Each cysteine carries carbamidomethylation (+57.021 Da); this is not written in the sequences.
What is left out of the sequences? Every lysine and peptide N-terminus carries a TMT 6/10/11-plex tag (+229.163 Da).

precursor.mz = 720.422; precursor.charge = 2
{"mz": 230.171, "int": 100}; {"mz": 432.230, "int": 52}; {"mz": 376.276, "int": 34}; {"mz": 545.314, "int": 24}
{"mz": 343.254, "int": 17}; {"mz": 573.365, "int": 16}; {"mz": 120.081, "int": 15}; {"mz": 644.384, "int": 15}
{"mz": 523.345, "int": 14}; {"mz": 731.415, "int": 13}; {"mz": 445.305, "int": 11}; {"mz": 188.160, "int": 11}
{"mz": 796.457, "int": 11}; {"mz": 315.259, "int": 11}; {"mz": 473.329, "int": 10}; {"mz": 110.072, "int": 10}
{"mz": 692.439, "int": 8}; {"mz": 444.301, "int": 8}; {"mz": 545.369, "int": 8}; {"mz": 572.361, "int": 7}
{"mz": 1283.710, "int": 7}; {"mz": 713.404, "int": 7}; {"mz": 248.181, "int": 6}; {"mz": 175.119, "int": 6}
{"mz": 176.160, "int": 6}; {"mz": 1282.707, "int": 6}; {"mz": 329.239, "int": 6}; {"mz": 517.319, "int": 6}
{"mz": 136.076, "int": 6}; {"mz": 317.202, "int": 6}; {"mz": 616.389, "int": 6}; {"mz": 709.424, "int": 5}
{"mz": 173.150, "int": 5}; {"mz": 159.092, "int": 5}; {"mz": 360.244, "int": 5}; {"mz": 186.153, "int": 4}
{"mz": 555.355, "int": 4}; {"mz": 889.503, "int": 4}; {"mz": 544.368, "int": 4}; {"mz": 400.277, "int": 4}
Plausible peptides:
- SDLVSWFK, 99%
Modified residues: only the fixed ones
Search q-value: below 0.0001
Protein match: Nardilysin (Nrdc, Q8BHG1)
Protein positions: 1077-1084
Order not shown by the fragments: none
Interpreted peaks: 120.081 = imm. F | 159.092 = imm. W | 230.171 = whole tag | 317.202 = b1 | 376.276 = y1 | 432.230 = b2 | 517.319 = a3 | 523.345 = y2 | 545.314 = b3 | 616.389 = a4 | 644.384 = b4 | 709.424 = y3 | 713.404 = b5-H2O | 731.415 = b5 | 796.457 = y4

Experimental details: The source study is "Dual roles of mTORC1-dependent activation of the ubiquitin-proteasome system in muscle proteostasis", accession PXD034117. Organism: Mus musculus. Conditions of this sample: material: skeletal muscle. Proteins were subjected to digestion with trypsin. The instrument used was Q Exactive HF.